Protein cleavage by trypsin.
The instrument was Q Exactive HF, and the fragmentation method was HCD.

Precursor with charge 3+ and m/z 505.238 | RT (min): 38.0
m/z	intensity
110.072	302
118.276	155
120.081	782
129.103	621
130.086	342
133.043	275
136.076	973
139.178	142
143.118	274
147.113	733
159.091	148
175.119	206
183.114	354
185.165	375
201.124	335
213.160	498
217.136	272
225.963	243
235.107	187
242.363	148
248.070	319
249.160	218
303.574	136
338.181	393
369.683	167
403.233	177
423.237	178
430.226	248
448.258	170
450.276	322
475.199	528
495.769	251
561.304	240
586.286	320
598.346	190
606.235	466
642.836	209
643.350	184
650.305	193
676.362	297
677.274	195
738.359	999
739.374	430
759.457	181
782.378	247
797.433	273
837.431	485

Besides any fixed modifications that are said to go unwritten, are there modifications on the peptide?
Reportable modification: yes; carbamidomethylation on C2 and carbamidomethylation on C8.

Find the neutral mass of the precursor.
(m/z − 1.00728) × 3 = 1512.692 Da.

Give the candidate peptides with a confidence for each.
SC(cam)INMAVC(cam)QGFVK
Chance of being right: 99%

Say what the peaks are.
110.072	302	n/a
118.276	155	n/a
120.081	782	Imm-F
129.103	621	y1-H2O
130.086	342	y1-NH3
133.043	275	Imm-C(cam)
136.076	973	n/a
139.178	142	n/a
143.118	274	n/a
147.113	733	y1
159.091	148	n/a
175.119	206	n/a
183.114	354	n/a
185.165	375	n/a
201.124	335	n/a
213.160	498	n/a
217.136	272	n/a
225.963	243	n/a
235.107	187	n/a
242.363	148	n/a
248.070	319	b2
249.160	218	n/a
303.574	136	n/a
338.181	393	n/a
369.683	167	y6 2+
403.233	177	n/a
423.237	178	n/a
430.226	248	n/a
448.258	170	n/a
450.276	322	y4
475.199	528	b4
495.769	251	n/a
561.304	240	y5-NH3
586.286	320	n/a
598.346	190	n/a
606.235	466	b5
642.836	209	n/a
643.350	184	n/a
650.305	193	n/a
676.362	297	n/a
677.274	195	b6
738.359	999	y6
739.374	430	n/a
759.457	181	n/a
782.378	247	n/a
797.433	273	n/a
837.431	485	y7

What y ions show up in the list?
y1, y4, y6 and y7.